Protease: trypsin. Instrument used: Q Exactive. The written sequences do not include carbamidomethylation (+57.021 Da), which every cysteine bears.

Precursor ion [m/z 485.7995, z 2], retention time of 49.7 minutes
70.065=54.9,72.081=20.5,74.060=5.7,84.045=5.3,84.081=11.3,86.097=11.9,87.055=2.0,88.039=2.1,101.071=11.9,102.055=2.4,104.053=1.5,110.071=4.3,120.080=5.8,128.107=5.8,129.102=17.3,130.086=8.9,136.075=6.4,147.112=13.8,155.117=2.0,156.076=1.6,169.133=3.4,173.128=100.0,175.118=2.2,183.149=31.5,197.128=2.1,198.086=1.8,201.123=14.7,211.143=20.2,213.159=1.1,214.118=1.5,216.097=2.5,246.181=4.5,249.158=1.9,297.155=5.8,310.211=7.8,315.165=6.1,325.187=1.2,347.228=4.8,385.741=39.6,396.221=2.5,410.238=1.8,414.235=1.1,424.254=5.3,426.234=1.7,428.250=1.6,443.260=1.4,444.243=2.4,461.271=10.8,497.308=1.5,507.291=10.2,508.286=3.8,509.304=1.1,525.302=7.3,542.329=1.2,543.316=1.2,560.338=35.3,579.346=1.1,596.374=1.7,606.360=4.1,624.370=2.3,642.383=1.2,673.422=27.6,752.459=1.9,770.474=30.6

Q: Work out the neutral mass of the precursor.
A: 969.584 Da, obtained as 2 × (m/z − 1.00728).

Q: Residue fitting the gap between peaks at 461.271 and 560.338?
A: The difference is 99.067, which corresponds to valine (V), residue mass 99.068.

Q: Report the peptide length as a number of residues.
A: Residue count: 9.

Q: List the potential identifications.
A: TVPLVNTVK 99%

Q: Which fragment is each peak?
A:
173.128 → a2
70.065 → Imm-P
385.741 → y7++
560.338 → y5
183.149 → internal PL-CO
770.474 → y7
673.422 → y6
72.081 → Imm-V
211.143 → internal PL
129.102 → y1-H2O
201.123 → b2
147.112 → y1
86.097 → Imm-L/I
84.081 → Imm-K-NH3
461.271 → y4
130.086 → y1-NH3
310.211 → internal VPL
525.302 → internal PLVNT
315.165 → internal VNT
297.155 → internal VNT-H2O
74.060 → a1
424.254 → internal PLVN
347.228 → y3
246.181 → y2
606.360 → b6-H2O
169.133 → internal VP-CO
216.097 → internal NT
444.243 → y4-NH3
624.370 → b6
197.128 → internal VP
87.055 → Imm-N
752.459 → y7-H2O
198.086 → internal NT-H2O
596.374 → a6
428.250 → internal LVNT
214.118 → internal VN
443.260 → y4-H2O
542.329 → y5-H2O
543.316 → y5-NH3
414.235 → internal VNTV
213.159 → internal LV

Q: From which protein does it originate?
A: Uncharacterized protein (MEDL_16221, A0A8S3QWV2), residues 105 to 113.

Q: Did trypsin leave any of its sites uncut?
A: The peptide contains none.